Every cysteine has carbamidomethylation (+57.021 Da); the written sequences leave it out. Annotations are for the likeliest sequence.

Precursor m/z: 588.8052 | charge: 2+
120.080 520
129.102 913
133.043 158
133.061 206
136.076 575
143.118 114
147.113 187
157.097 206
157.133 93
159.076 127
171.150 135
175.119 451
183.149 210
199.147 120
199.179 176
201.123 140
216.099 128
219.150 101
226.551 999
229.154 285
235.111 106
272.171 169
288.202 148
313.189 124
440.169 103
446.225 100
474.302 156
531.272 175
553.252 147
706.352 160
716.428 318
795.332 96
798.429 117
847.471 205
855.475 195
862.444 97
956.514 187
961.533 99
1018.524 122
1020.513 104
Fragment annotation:
175.119: y(1)
716.428: y(6)
847.471: y(7)
474.302: y(4)
216.099: b(3)
159.076: b(2)
1018.524: y(9)
Candidate: GTGNMELVLSR
Conf.: 99%
Mass error: -0.9 ppm
Bond coverage: 6 of 10
Protein match: Transcription termination factor Rho (rho, A0ABX5QQK2)
Protein positions: 337-347
Protein's organism: Fervidobacterium changbaicum
Precursor neutral mass: 1175.596 Da
Stretches of unproven order: G1-T2, E6-L7, V8-S10

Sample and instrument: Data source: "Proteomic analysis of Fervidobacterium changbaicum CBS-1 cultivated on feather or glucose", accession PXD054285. organism=Fervidobacterium changbaicum. Comparative shotgun proteomics of the thermophilic bacterium Fervidobacterium changbaicum CBS-1 grown anaerobically on chicken feather or glucose as sole carbon source. Cellular proteome and exoproteome were analysed to find enzymes involved in feather keratin degradation. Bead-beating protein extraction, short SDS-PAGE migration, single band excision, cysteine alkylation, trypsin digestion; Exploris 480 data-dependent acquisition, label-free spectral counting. Recorded for this sample: strain: CBS-1; genome: CP026721. The peptides result from digestion with trypsin. For these measurements the instrument was Orbitrap Exploris 480.